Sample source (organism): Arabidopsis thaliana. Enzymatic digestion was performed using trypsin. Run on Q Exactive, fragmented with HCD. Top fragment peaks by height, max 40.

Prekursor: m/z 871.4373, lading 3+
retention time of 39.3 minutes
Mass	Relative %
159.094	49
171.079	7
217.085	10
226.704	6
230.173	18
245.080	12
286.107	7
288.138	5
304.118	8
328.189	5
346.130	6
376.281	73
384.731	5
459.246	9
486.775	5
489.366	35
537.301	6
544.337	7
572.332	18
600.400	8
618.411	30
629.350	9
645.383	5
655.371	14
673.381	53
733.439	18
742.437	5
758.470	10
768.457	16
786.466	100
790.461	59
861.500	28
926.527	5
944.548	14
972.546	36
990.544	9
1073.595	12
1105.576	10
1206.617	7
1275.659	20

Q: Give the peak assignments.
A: 159.094: Imm-W, 217.085: internal-TD, 230.173: tag ion, 245.080: internal-DE, 286.107: internal-TSD-H2O, 288.138: internal-WT, 304.118: internal-TSD, 346.130: internal-TDE, 376.281: y1, 459.246: b2, 486.775: y7-H2O 2+, 489.366: y2, 544.337: a3, 572.332: b3, 600.400: y3-H2O, 618.411: y3, 645.383: a4, 655.371: b4-H2O, 673.381: b4, 733.439: y4, 758.470: a5, 768.457: b5-H2O, 786.466: b5, 790.461: y5, 861.500: y6, 944.548: a6, 972.546: b6, 990.544: y7, 1073.595: b7, 1105.576: y8, 1206.617: y9, 1275.659: b9

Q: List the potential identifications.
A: {"[+229.1629]-DNLTLWTSDMTDEAGDEIK[+229.1629]": "99%"}